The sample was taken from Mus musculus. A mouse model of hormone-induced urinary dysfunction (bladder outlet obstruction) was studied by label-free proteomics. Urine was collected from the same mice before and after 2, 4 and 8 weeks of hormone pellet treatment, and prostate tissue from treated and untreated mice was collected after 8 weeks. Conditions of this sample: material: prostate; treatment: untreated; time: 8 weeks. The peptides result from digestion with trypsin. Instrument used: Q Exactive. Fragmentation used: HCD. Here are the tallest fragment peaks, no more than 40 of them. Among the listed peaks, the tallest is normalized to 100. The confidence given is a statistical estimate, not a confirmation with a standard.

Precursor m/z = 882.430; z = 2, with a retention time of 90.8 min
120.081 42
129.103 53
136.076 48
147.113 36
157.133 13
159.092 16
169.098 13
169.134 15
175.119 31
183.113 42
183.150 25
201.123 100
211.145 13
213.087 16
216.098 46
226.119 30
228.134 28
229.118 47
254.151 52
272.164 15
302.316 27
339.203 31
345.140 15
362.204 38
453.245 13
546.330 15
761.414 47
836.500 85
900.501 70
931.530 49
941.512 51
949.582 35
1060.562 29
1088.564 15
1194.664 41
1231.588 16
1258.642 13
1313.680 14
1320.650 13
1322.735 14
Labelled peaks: y1 +K at 147.113 | y3 +SQ at 362.204 | y5 +AL at 546.330 | y7 +SQ at 761.414 | y9 +GL at 931.530 | y10 +E at 1060.562 | y12 +EM at 1320.650 | b2 +DI at 229.118 | y1-H2O at 129.103 | a2 at 201.123 | int SQE at 345.140
Match: DISQEMEGLSQALSQK (almost certain, 99%)
Modifications: none
Formula: C72H122N20O29S
Calculated mass: 1762.8407 Da
Bond coverage: 8 of 15
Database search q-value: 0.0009
Taxon: Mus musculus